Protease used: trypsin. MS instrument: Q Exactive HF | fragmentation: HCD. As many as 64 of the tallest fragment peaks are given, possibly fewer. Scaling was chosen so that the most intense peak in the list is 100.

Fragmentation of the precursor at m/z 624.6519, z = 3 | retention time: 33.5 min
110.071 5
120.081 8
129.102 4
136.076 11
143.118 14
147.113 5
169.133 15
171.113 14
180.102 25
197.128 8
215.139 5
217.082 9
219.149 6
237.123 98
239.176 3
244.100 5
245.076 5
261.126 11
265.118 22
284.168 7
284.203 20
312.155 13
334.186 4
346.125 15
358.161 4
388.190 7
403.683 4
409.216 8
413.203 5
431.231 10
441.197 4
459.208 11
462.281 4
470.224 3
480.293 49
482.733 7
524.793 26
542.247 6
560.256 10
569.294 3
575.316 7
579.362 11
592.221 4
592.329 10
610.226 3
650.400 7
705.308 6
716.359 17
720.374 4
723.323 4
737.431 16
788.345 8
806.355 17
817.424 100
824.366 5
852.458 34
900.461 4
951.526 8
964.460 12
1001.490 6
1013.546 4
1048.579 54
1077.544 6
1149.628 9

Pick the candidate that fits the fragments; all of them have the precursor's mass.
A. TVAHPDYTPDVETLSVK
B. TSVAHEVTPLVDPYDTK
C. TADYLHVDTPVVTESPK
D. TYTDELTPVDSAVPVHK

Candidate D: TYTDELTPVDSAVPVHK.

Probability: 99%
Fragment ions: 110.071 = imm H, 129.102 = y1-H2O, 136.076 = imm Y, 147.113 = y1, 169.133 = internal-PV-CO, 197.128 = internal-PV, 215.139 = internal-LT, 217.082 = internal-TD, 237.123 = a2, 245.076 = internal-DE, 265.118 = b2, 312.155 = internal-PVD, 334.186 = internal-PVH, 346.125 = internal-TDE, 358.161 = internal-DEL, 413.203 = internal-TPVD, 459.208 = internal-TDEL, 462.281 = y4-H2O, 470.224 = internal-PVDSA, 480.293 = y4, 524.793 = y10(2+), 569.294 = internal-PVDSAV, 575.316 = y11(2+), 579.362 = y5, 592.221 = b5-H2O, 650.400 = y6, 705.308 = b6-H2O, 723.323 = b6, 737.431 = y7, 806.355 = b7-H2O, 824.366 = b7, 852.458 = y8, 951.526 = y9, 1048.579 = y10, 1149.628 = y11
Another precursor seems to contribute: AVLM(+15.99)PMVESVR (2+, m/z 624.33): 171.113 = b2, 431.231 = b4, 720.374 = y6, 817.424 = y7, 964.460 = y8, 1077.544 = y9